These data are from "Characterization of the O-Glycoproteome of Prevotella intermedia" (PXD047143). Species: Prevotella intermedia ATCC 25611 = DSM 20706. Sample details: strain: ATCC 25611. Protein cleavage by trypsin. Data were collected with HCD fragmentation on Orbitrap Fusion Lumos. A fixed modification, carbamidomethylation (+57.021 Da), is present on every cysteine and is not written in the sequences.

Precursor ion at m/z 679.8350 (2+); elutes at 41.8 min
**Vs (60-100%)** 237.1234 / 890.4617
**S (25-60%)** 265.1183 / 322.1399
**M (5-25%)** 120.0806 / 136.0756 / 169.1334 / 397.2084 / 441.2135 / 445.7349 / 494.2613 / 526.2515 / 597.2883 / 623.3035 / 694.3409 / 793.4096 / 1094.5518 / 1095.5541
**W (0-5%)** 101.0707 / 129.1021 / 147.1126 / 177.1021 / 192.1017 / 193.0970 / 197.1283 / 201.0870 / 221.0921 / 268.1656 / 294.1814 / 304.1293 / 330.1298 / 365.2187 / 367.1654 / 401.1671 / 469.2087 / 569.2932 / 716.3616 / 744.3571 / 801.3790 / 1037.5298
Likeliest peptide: TYGFPVAEEAFK
Confidence in the match: 99%
Other candidates: none in contention
Precursor mass error: +0.0 ppm; Intensity explained: 95%; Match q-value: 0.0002; Taxon: Prevotella intermedia; Neutral mass: 1357.655 Da
Explained peaks: a2+ (237.12), y8+ (890.46), b3+ (322.14), b2+ (265.12), y10+ M+1 (1095.55), y10+ (1094.55), y6+ (694.34), internal-PVAEEA (597.29), a4+ (441.21), F immonium (120.08), internal-PVAEE (526.25), y8++ (445.73), Y immonium (136.08), y7++ (397.21), y4+ (494.26), internal-PV-CO (169.13), y7+ (793.41), y5+ (623.30), y3+ (365.22), internal-PVA (268.17), internal-PV (197.13), y2+ (294.18), internal-YG-CO (193.10), internal-AEE (330.13), y9+ (1037.53), internal-AEEA (401.17), b3-H2O+ (304.13), internal-YG (221.09), y1+ (147.11), internal-AE (201.09), b4+ (469.21), y1-H2O+ (129.10)